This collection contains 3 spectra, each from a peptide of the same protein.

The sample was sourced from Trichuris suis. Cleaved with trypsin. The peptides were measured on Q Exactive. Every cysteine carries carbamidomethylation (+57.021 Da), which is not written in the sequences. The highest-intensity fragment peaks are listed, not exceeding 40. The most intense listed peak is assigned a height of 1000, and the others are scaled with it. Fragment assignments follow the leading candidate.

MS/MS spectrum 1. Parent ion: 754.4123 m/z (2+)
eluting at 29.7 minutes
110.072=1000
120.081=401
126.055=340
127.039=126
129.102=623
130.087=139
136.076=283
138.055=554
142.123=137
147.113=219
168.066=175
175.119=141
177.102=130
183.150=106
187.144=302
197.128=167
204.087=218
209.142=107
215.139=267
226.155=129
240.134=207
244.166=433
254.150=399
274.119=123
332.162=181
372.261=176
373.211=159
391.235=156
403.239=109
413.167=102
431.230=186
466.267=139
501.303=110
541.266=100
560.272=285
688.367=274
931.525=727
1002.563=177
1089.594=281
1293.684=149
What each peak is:
931.525 y8
129.102 y1-H2O
244.166 y2
120.081 immonium F
254.150 b3-H2O
187.144 a2
560.272 int(PSFVE)
1089.594 y10
688.367 int(PSFVEK)
215.139 b2
147.113 y1
431.230 int(PSFV)
332.162 int(PSF)
1002.563 y9
372.261 y3
197.128 b2-H2O
1293.684 y12
130.087 y1-NH3
466.267 y8++
226.155 y2-H2O
501.303 y4
Rank 1: LTGFSAPSFVEKPK (99%)

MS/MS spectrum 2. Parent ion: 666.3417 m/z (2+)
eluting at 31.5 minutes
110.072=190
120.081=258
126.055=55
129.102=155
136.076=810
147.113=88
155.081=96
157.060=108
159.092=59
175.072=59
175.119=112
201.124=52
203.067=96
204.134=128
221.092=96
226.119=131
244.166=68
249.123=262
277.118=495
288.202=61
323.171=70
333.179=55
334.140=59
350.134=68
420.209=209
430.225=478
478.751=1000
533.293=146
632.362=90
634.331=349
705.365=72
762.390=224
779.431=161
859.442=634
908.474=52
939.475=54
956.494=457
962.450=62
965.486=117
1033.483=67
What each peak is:
478.751 y9++
859.442 y8
277.118 b2
430.225 y8++
956.494 y9
634.331 y5
249.123 a2
120.081 immonium F
762.390 y7
226.119 int(PGA)
175.119 y1
155.081 int(PG)
705.365 y6
323.171 int(PPGA)
939.475 y9-NH3
Rank 1: FEVPPGAPTFNR (99%)

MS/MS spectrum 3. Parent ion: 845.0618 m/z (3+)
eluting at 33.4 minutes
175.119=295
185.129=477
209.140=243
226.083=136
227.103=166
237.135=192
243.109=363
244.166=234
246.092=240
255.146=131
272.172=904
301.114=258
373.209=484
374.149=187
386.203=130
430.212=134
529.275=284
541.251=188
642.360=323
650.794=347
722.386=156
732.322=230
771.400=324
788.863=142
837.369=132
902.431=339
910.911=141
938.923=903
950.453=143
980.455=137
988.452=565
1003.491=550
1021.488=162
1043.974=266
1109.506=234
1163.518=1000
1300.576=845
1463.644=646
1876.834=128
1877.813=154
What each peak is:
1163.518 y9
272.172 y2
938.923 y15++
1300.576 y10
1463.644 y11
988.452 y16++
1003.491 y8
185.129 b2
243.109 int(NQ)
650.794 y10++
902.431 y7
771.400 y6
642.360 y5
175.119 y1
529.275 y4
1043.974 y17-NH3++
301.114 int(GEN)
246.092 int(MN)
1109.506 y18++
732.322 y11++
374.149 int(MNQ)
227.103 int(EP)
788.863 y12++
430.212 b4
837.369 y13-NH3++
255.146 y2-NH3
386.203 y6++
1876.834 y15
Rank 1: LAMNQVGENIYHCTMEIQEPR (99%)

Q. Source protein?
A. Ig-like domain-containing protein (M513_02864, A0A085NAW8).

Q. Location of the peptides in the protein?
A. LTGFSAPSFVEKPK (100-113), LAMNQVGENIYHCTMEIQEPR (154-174), FEVPPGAPTFNR (201-212).

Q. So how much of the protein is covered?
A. Covered residues: 47/321 (15%).